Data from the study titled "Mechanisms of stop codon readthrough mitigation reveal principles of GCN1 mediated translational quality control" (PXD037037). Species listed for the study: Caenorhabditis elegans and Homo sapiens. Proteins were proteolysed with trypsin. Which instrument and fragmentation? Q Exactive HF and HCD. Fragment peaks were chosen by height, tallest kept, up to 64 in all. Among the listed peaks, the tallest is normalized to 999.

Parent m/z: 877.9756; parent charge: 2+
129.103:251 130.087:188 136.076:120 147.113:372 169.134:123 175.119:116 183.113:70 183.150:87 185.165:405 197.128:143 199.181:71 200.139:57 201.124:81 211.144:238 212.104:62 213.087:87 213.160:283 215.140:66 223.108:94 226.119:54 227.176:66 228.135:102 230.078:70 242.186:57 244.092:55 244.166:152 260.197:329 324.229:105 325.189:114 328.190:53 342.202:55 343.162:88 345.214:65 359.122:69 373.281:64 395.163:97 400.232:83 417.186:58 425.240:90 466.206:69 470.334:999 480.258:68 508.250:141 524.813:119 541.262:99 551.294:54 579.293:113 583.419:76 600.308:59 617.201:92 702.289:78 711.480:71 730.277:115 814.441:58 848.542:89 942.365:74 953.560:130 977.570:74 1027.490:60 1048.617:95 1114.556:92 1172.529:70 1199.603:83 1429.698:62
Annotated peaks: 147.113 -> y1; 260.197 -> y2; 373.281 -> y3; 470.334 -> y4; 583.419 -> y5; 711.480 -> y6; 848.542 -> y7; 977.570 -> y8; 1048.617 -> y9; 524.813 -> y9^2; 1199.603 -> y10; 600.308 -> y10^2; 213.160 -> b2; 342.202 -> b3; 1172.529 -> b10; 129.103 -> y1-H2O; 130.087 -> y1-NH3; 242.186 -> y2-H2O; 425.240 -> b4-H2O; 185.165 -> a2; 183.150 -> int. IP-CO; 197.128 -> int. TL-H2O; 199.181 -> int. LI-CO; 211.144 -> int. IP; 215.140 -> int. TL; 227.176 -> int. LI; 324.229 -> int. IPL; 466.206 -> int. AEHQ; 508.250 -> int. EHQI
Ranking:
- LVETLC(+47.98)AEHQIPLIK	0.90
Mass error: +4.7 ppm; Protein: Small ribosomal subunit protein eS12 (rps-12, P49196); Protein positions: 72-86; Species: Caenorhabditis elegans; Neutral mass: 1753.937 Da; Residues whose order the peaks leave open: L1-V2, T4-L5